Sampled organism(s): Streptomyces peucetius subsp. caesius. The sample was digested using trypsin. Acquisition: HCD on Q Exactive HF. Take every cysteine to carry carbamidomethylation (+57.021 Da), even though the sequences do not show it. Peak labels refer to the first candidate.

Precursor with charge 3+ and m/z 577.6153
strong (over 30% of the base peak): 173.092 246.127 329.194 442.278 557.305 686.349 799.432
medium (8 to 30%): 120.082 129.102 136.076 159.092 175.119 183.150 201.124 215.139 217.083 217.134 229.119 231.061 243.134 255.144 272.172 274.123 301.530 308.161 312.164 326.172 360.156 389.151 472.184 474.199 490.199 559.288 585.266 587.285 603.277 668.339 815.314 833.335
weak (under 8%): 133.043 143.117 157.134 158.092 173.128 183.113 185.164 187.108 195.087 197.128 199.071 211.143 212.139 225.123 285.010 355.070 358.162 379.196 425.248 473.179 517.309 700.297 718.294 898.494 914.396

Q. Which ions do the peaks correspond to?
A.
m/z 175.119: y1 +R
m/z 272.172: y2 +P
m/z 329.194: y3 +G
m/z 442.278: y4 +L
m/z 557.305: y5 +D
m/z 686.349: y6 +E
m/z 799.432: y7 +I
m/z 898.494: y8 +V
m/z 274.123: b2 +CL
m/z 389.151: b3 +D
m/z 490.199: b4 +T
m/z 603.277: b5 +I
m/z 833.335: b7 +DD
m/z 158.092: y1-NH3
m/z 255.144: y2-NH3
m/z 312.164: y3-NH3
m/z 425.248: y4-NH3
m/z 668.339: y6-H2O
m/z 472.184: b4-H2O
m/z 585.266: b5-H2O
m/z 700.297: b6-H2O
m/z 914.396: b8-H2O
m/z 133.043: a1
m/z 246.127: a2
m/z 197.128: int. TI-H2O
m/z 199.071: int. DT-H2O
m/z 201.124: int. LD-CO
m/z 215.139: int. TI
m/z 217.083: int. DT
m/z 225.123: int. IE-H2O
m/z 229.119: int. LD
m/z 231.061: int. DD
m/z 243.134: int. IE
m/z 358.162: int. IED

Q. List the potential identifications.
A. CLDTIDDVIEDLGPR [0.99]

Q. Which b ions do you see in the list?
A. b2, b3, b4, b5 and b7.